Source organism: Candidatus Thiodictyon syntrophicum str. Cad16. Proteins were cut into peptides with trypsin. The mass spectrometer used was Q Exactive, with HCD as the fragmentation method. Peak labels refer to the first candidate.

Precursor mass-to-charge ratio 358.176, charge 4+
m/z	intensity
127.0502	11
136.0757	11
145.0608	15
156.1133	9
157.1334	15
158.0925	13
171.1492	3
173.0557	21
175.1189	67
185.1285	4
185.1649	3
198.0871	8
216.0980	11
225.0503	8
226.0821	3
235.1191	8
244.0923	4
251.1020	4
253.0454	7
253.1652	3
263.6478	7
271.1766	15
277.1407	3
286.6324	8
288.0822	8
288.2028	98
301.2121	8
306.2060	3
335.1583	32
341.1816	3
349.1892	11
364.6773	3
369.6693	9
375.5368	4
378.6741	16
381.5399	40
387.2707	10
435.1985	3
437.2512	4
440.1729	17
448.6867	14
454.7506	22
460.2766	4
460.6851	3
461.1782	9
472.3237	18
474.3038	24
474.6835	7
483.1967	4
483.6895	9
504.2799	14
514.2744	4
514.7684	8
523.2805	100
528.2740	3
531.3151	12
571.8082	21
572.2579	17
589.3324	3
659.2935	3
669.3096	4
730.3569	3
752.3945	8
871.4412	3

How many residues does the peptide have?
Its length is 12 residues.

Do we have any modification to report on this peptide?
Nope.

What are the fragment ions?
175.1189 [y1 +R]; 288.2028 [y2 +I]; 387.2707 [y3 +V]; 474.3038 [y4 +S]; 589.3324 [y5 +D]; 752.3945 [y6 +Y]; 454.7506 [y7^2 +R]; 523.2805 [y8^2 +H]; 349.1892 [y8^3]; 571.8082 [y9^2 +P]; 381.5399 [y9^3]; 173.0557 [b2 +DG]; 288.0822 [b3 +D]; 158.0925 [y1-NH3]; 271.1766 [y2-NH3]; 514.2744 [y8-H2O^2]; 514.7684 [y8-NH3^2]; 145.0608 [a2]; 235.1191 [int PH]; 435.1985 [int RYD]; 572.2579 [int HRYD]; 669.3096 [int PHRYD]; 136.0757 [immonium Y]

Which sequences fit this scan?
DGDPHRYDSVIR
P(correct): 0.99

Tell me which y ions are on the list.
y1, y2, y3, y4, y5, y6, y7, y8 and y9.